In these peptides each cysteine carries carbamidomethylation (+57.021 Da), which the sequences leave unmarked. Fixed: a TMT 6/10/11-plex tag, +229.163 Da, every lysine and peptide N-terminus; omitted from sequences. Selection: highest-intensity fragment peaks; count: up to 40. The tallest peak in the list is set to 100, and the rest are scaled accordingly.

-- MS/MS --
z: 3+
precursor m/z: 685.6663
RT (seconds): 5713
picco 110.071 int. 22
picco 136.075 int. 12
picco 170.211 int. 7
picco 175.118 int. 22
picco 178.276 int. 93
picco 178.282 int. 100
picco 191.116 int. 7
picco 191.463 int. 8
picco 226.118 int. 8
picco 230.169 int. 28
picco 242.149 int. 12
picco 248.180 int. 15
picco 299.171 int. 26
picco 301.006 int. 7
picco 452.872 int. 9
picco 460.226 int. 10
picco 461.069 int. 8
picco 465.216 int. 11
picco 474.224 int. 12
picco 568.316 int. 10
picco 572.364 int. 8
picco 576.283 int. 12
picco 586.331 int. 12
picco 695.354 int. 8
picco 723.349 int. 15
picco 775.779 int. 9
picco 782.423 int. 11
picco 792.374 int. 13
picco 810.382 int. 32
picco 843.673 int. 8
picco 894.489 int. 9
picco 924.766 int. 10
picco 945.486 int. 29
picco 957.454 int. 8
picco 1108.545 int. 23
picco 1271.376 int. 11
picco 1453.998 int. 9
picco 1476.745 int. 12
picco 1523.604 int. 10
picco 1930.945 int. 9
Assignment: SGDSFSHYYYMILSR
Assignment confidence: almost certain, 99%
PTMs: only the fixed ones; Formula: C91[13C]4H136N21[15N]O27S; Theoretical neutral mass: 2053.9771 Da; Cleavages seen: 7 of 14; Precursor neutral mass: 2053.977 Da; Stretches of unproven order: S1-S4, Y10-S14
Assigned peaks: [(175.118, "y1"), (782.423, "y6"), (945.486, "y7"), (1108.545, "y8"), (576.283, "b4"), (723.349, "b5"), (810.382, "b6"), (474.224, "b7++"), (792.374, "b6-H2O"), (465.216, "b7-H2O++"), (695.354, "a5"), (110.071, "Imm-H"), (136.075, "Imm-Y"), (230.169, "whole tag")]

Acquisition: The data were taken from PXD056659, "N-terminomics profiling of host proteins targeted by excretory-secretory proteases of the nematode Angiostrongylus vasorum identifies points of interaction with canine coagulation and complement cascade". The study's record names Canis lupus familiaris and Angiostrongylus vasorum. Conditions of this sample: material: serum; health: healthy; tmt channels: Angiostrongylus vasorum ESP-treated and PBS control, 5 dogs each; extract: post-polymer N-terminal peptides (TAILS). Enzymatic digestion was performed using trypsin. The mass spectrometer used was Orbitrap Fusion Lumos, with HCD as the fragmentation method.